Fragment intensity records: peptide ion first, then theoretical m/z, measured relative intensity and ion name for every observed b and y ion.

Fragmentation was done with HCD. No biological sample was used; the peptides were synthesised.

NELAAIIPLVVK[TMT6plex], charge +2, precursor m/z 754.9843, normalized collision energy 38
244.093 32 b2
357.177 36 b3
376.276 35 y1
428.214 25 b4
475.344 31 y2
499.251 27 b5
574.413 21 y3
612.335 6 b6
687.497 6 y4
784.549 100 y5
897.633 23 y6
1010.718 5 y7
1081.755 4 y8
1152.792 2 y9

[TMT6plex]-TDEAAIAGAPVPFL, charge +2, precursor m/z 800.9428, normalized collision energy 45
132.102 2 y1
279.170 31 y2
331.218 6 b1
376.223 15 y3
446.245 33 b2
575.287 34 b3
646.325 54 b4
717.362 100 b5
830.446 29 b6
901.483 15 b7
958.504 23 b8
1029.541 8 b9

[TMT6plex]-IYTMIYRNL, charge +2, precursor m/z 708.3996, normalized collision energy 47
132.102 2 y1
246.145 6 y2
343.254 53 b1
402.246 7 y3
506.318 41 b2
565.309 11 y4
585.831 5 b7^2
607.365 100 b3
678.393 3 y5
738.406 61 b4
809.434 4 y6
851.490 15 b5
910.482 6 y7
1014.553 5 b6
1073.545 10 y8

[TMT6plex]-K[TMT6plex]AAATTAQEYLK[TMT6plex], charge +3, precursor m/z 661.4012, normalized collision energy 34
294.218 4 b1^2
326.715 1 y3^2
329.736 8 b2^2
365.255 20 b3^2
376.276 61 y1
400.773 25 b4^2
451.297 37 b5^2
455.266 2 y5^2
489.360 53 y2
501.821 68 b6^2
537.340 63 b7^2
601.369 75 b8^2
652.423 70 y3
658.465 3 b2
665.890 100 b9^2
729.502 5 b3
747.422 23 b10^2
781.466 39 y4
800.539 7 b4
803.964 7 b11^2
901.587 8 b5
909.524 20 y5
980.561 12 y6
1002.635 5 b6
1073.672 8 b7
1081.609 5 y7
1182.657 3 y8
1201.730 2 b8
1330.773 1 b9